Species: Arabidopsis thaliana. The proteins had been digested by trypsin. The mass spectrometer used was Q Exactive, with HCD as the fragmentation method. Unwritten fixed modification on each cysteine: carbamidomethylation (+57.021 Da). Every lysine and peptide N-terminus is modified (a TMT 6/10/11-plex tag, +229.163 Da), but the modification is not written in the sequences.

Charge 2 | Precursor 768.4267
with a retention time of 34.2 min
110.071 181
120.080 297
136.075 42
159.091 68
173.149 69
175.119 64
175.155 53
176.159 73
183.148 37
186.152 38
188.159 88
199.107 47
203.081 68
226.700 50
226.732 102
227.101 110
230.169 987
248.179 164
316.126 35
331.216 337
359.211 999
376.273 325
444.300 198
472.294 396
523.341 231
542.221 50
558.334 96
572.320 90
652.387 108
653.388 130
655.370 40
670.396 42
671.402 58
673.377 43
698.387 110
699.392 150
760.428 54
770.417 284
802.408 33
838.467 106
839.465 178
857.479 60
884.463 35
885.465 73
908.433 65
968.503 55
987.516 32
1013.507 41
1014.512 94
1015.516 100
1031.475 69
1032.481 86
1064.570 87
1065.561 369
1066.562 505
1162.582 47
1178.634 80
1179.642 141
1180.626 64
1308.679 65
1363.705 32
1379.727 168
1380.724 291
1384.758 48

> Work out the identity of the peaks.
immonium F 120.080
immonium W 159.091
whole tag 230.169
a1 331.216
b1 359.211
y1 376.273
a2 444.300
b2 472.294
y2 523.341
internal PEWE 542.221
y3 652.387
a4 670.396
b4 698.387
y4 838.467
b5 884.463
b6 1013.507

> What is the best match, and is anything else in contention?
ELPEWEFK (prob. 0.99)

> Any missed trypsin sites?
No.

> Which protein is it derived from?
Assimilatory sulfite reductase (ferredoxin), chloroplastic (SIR, Q9LZ66), residues 407 to 414; number of other genes with the same peptide: 1.